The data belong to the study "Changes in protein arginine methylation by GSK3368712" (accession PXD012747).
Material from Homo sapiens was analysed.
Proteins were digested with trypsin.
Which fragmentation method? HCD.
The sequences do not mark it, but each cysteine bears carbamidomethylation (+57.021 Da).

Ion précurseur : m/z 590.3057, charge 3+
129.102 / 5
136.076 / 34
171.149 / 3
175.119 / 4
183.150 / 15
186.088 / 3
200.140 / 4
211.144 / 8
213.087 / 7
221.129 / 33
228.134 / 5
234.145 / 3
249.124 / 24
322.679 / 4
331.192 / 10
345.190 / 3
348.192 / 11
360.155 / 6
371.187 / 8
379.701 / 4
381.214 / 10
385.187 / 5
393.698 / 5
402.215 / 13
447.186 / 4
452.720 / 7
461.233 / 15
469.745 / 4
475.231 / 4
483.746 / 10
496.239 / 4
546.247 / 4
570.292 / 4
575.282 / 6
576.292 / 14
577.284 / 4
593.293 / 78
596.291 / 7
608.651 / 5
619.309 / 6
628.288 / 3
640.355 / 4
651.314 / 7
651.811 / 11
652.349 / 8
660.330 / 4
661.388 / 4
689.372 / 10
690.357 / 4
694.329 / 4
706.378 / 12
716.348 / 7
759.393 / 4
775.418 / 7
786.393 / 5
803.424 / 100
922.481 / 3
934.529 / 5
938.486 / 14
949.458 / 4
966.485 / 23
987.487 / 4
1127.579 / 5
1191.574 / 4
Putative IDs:
1. YGR(+14.02)GQLNYPLPDFSK (99%)
Error: +0.5 ppm
Bond coverage: 9 of 14
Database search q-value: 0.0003
From protein: Microtubule organization protein AKNA (AKNA, Q7Z591)
Location: 349-363
Residues the ladder does not order: Y1-Q5, S14-K15
Interpreted peaks: 803.424 = b7 | 593.293 = y5 | 136.076 = imm Y | 966.485 = b8 | 183.150 = PL-28 internal | 576.292 = b5 | 938.486 = a8 | 402.215 = b7(2+) | 706.378 = y6 | 483.746 = b8(2+) | 381.214 = y3 | 689.372 = b6 | 652.349 = y11-18(2+) | 211.144 = PL internal | 775.418 = a7 | 213.087 = PD internal | 575.282 = y5-18 | 360.155 = PDF internal | 129.102 = y1-18 | 228.134 = LN internal | 786.393 = b7-17 | 393.698 = b7-17(2+) | 759.393 = b13-18(2+) | 447.186 = PDFS internal | 200.140 = LN-28 internal | 475.231 = b8-17(2+) | 570.292 = PLPDF internal | 496.239 = y4 | 949.458 = b8-17 | 345.190 = b6(2+) | 234.145 = y2 | 186.088 = GQ internal